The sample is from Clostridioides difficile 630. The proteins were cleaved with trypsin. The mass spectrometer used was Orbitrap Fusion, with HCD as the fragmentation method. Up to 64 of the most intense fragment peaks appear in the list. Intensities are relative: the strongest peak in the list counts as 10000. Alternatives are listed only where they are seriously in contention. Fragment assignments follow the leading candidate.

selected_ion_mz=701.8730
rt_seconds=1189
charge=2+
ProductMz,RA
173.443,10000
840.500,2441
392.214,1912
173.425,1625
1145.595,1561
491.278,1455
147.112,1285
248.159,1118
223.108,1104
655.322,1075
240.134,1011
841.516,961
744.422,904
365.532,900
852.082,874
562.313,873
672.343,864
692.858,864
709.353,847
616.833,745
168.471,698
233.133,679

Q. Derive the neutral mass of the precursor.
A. First m/z − 1.00728, then × 2: 1401.731 Da.

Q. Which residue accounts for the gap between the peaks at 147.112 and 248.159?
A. A gap of 101.047 fits threonine (T), residue mass 101.048.

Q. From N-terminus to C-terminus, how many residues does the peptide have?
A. 13 amino acid residues.

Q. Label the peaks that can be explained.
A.
- 147.11: y1 +K
- 248.16: y2 +T
- 392.21: y4 +SG
- 491.28: y5 +V
- 840.50: y8 +HLV
- 1145.60: y11 +SSM
- 240.13: b2-H2O
- 692.86: precursor-H2O^2

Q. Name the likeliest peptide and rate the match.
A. {"EKSSMHLVVSGTK": 0.99}

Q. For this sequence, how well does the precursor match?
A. The calculated m/z comes out at 701.8716, for an error of +2.0 ppm.